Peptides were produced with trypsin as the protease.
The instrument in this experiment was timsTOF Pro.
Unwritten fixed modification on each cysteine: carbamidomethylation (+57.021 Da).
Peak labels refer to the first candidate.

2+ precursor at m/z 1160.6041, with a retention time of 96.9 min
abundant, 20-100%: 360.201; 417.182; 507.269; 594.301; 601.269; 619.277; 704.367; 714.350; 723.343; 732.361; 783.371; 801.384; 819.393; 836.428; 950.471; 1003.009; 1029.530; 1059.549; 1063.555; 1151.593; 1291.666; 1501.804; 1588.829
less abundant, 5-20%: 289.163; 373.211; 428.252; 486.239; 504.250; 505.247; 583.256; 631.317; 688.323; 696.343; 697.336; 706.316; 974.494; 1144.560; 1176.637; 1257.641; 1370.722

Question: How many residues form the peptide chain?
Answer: Residues: 21.

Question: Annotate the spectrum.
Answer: 289.163 y(2), 360.201 y(3), 373.211 b(4), 417.182 int IGMD, 486.239 b(5)-H2O, 504.250 b(5), 507.269 y(4), 594.301 y(5), 601.269 b(6)-H2O, 619.277 b(6), 704.367 a(7), 706.316 y(6)-NH3, 714.350 b(7)-H2O, 723.343 y(6), 732.361 b(7), 801.384 b(8)-H2O, 819.393 b(8), 836.428 y(7), 950.471 y(8), 974.494 y(17)++, 1003.009 y(18)++, 1029.530 b(10), 1059.549 y(19)++, 1063.555 y(9), 1144.560 b(11), 1151.593 prec-H2O++, 1176.637 y(10), 1257.641 b(12), 1291.666 y(11), 1370.722 b(13), 1501.804 y(13), 1588.829 y(14)

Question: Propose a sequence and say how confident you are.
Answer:
1. TTIGMDISPIDLINIESFANR | 99%

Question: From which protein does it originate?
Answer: Nucleolar protein 56 (EDS130_LOCUS110, A0A813MF90, Adineta ricciae), residues 252 to 272; the same sequence is also encoded elsewhere (other genes: 16).

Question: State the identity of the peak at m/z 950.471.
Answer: The annotation at m/z 950.471 is y(8), which stands for the last 8 residues (NIESFANR), charge 1+.

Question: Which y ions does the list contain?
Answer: y2, y3, y4, y5, y6, y7, y8, y9, y10, y11, y13, y14, y17, y18 and y19.

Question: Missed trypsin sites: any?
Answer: Zero.